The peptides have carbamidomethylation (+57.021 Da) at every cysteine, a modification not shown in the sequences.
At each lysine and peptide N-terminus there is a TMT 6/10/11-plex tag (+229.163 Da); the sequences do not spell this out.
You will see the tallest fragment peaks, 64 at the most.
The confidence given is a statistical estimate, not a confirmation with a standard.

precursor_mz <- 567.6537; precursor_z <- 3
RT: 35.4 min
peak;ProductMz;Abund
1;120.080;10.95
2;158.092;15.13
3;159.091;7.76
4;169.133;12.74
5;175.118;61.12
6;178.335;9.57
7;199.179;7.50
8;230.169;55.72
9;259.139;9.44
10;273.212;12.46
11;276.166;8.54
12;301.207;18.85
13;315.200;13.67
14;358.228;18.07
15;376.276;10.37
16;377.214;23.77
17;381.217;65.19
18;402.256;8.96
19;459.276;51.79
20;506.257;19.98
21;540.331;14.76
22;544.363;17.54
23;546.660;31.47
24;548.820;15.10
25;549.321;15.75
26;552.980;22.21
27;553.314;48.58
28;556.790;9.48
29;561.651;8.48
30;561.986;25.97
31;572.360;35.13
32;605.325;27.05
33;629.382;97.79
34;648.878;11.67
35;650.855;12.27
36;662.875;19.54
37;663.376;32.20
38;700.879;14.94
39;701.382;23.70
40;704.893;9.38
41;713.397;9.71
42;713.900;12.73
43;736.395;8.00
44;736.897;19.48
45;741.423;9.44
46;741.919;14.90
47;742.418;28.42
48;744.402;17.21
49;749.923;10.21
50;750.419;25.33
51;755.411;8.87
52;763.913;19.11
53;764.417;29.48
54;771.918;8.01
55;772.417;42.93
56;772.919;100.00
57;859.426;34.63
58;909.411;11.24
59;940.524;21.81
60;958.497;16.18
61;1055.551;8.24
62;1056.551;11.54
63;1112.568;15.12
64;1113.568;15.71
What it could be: {"ATGLGPVDRVETTR": "99%"}
Mods: only the fixed ones | Chemical formula: C69[13C]4H126N21[15N]O24 | Theoretical neutral mass: 1699.9420 Da | Backbone bonds with an ion: 11 of 13 | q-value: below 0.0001 | From protein: Phosphoribosylformylglycinamidine synthase (PFAS, O15067) | Observed mass: 1699.939 Da
Assigned peaks:
* 158.092 = y1-NH3+
* 175.118 = y1+
* 230.169 = whole tag
* 259.139 = y2-NH3+
* 273.212 = a1+
* 276.166 = y2+
* 301.207 = b1+
* 377.214 = y3+
* 381.217 = y6++
* 402.256 = b2+
* 459.276 = b3+
* 506.257 = y4+
* 544.363 = a4+
* 548.820 = b9++
* 549.321 = b9++ M+1
* 556.790 = y10-NH3++
* 561.651 = precursor-H2O+++
* 572.360 = b4+
* 605.325 = y5+
* 629.382 = b5+
* 662.875 = b11++
* 700.879 = y13++
* 701.382 = y13++ M+1
* 713.397 = b12++
* 713.900 = b12++ M+1
* 744.402 = y6-NH3+
* 755.411 = b13-NH3++
* 859.426 = y7-NH3+
* 940.524 = b8+
* 958.497 = y8-NH3+
* 1055.551 = y9-NH3+
* 1112.568 = y10-NH3+
* 1113.568 = y10-NH3+ M+1

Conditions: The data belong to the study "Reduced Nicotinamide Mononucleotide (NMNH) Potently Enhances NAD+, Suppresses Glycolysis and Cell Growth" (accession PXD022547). The sample originates from Homo sapiens. Experimental condition: material: cultured cells. The peptides come from proteins digested with trypsin. Spectra from Orbitrap Fusion Lumos, fragmentation method HCD.